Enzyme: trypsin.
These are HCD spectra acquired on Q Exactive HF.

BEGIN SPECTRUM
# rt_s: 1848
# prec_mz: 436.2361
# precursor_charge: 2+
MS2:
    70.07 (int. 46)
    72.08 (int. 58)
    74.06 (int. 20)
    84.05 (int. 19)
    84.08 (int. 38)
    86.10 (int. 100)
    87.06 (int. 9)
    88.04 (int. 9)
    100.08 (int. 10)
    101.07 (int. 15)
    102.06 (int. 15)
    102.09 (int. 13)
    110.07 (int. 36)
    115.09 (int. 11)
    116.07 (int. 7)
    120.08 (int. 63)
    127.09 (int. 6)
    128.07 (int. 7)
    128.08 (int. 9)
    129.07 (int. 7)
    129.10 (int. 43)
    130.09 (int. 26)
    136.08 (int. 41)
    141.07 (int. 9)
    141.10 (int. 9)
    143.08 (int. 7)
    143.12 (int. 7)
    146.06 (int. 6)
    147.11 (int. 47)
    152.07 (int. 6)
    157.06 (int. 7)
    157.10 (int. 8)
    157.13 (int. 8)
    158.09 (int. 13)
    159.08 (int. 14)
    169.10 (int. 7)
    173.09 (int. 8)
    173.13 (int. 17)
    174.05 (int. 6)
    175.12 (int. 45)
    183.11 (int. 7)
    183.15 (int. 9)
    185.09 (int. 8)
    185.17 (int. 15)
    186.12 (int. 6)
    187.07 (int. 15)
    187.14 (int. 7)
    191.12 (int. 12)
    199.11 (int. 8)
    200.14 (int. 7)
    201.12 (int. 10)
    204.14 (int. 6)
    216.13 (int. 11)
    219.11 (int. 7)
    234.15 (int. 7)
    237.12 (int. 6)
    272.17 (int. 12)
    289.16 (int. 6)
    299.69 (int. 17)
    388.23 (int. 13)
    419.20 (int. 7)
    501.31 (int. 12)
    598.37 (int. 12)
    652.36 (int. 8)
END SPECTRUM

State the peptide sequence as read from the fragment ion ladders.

Precursor m/z 436.2361, charge 2+, neutral mass 870.458 Da.

y series | from C-terminus | start H2O + H+ (19.018):
y1 175.12: +156.10 = R
y2 289.16: +114.04 = N
y3 388.23: +99.07 = V
y4 501.31: +113.08 = L/I
y5 598.37: +97.06 = P
The whole peptide (MH+) lies 273.09 above the last y ion, matching maybe C(+57.02) + L/I, or S + W; order not shown

From these steps alone: (273.09 Da)PLVNR. Mass does not tell L from I, so L stands for either.

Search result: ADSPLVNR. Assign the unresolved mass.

273.09: ADS, 273.096 by calculation
Its calculated mass is 870.456 Da, and the precursor gives 870.458.

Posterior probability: 0.99
Annotated peaks: 70.07 -> imm(P) | 72.08 -> imm(V) | 86.10 -> imm(L/I) | 87.06 -> imm(N) | 88.04 -> imm(D) | 158.09 -> y1-NH3 | 159.08 -> a2 | 175.12 -> y1 | 187.07 -> b2 | 289.16 -> y2 | 299.69 -> y5²⁺ | 388.23 -> y3 | 501.31 -> y4 | 598.37 -> y5